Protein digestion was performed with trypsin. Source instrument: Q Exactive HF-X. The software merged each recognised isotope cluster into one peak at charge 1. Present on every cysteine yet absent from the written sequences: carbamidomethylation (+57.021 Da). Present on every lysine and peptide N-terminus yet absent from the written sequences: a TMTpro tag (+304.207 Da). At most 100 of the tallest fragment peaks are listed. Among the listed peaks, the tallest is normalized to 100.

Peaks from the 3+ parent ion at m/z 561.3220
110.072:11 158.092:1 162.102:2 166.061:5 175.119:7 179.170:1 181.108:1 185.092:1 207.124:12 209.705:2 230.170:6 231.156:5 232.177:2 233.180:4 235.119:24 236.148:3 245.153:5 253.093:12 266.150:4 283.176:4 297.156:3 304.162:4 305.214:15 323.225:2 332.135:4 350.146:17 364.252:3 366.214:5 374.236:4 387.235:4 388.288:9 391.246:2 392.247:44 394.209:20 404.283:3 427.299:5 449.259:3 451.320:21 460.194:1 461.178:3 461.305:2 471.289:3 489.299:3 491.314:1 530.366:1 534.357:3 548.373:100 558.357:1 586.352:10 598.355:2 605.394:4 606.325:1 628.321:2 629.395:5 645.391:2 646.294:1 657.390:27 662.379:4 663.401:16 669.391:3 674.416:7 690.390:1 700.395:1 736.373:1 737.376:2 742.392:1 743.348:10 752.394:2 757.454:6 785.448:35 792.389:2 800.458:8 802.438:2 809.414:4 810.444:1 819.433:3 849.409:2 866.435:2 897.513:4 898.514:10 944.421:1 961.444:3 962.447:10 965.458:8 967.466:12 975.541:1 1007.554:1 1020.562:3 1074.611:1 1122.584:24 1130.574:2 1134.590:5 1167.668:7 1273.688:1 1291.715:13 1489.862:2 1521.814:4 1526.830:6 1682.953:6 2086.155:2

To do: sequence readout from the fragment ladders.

The precursor ion at m/z 561.3220 carries charge 3+, so its neutral mass is 1680.944 Da.

Stepping through the y ions from the C-terminus, beginning from water plus a proton (19.018):
y1 451.320: +432.302 = K(+304.21)
y2 548.373: +97.053 = P
y3 663.401: +115.028 = D
y4 800.458: +137.057 = H
y5 897.513: +97.055 = P
Last y ion to whole peptide (MH+): 784.44 = a stretch of undetermined residues

b-ion ladder, read starting at the N-terminus, from a single proton (1.007):
b1 392.247: +391.240 = S with the terminal +304.21
b2 489.299: +97.052 = P
b3 586.352: +97.053 = P
b4 657.390: +71.038 = A
b5 785.448: +128.058 = Q
b? 1134.590: +349.142 = maybe W + Y; order not shown
The whole peptide (MH+ - H2O) lies 529.35 above the last b ion, matching maybe K(+304.21) + P; order not shown

Match: SPPAQPHDPK, calculated mass 1680.944 Da.

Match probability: 99%
Ions assigned:
mz,ion
548.373,y2
392.247,b1
785.448,b5
657.390,b4
235.119,internal PH
451.320,y1
394.209,internal PPAQ
350.146,internal PHD
663.401,y3
305.214,tag ion
253.093,internal HD
207.124,internal PH-28
110.072,imm H
586.352,b3
800.458,y4
757.454,a5
629.395,a4
1134.590,b8
266.150,internal PPA
897.513,y5
449.259,y5^2
471.289,b2-18
489.299,b2
297.156,internal PAQ
364.252,a1
628.321,internal PPAQPH
461.305,a2
645.391,y3-18
530.366,y2-18
1273.688,y9-17
1007.554,y6-18
558.357,a3
646.294,internal PAQPHD